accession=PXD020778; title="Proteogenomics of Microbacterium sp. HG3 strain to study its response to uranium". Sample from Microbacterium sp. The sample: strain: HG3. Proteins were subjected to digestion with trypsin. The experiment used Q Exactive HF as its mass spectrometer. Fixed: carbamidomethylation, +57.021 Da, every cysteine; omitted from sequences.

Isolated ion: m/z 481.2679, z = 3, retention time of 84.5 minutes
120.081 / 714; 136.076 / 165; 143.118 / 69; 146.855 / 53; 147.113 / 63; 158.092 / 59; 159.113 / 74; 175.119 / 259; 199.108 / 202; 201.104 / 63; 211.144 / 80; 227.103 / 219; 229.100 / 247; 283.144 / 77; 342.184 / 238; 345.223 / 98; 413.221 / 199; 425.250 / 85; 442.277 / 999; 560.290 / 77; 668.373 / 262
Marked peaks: {"175.119": "y1 +R", "345.223": "y3 +GI", "442.277": "y4 +P", "668.373": "y6 +PE", "211.144": "b2 +IP", "342.184": "b3 +M", "158.092": "y1-NH3", "425.250": "y4-NH3", "199.108": "internal TP", "201.104": "internal PM-CO", "227.103": "internal PE", "229.100": "internal PM", "413.221": "internal PMIA", "560.290": "internal PMIAF", "120.081": "immonium F"}
Putative IDs:
1) IPMIAFTPEPGIR [75%]
2) IPMLAFTPEPGIR [25%]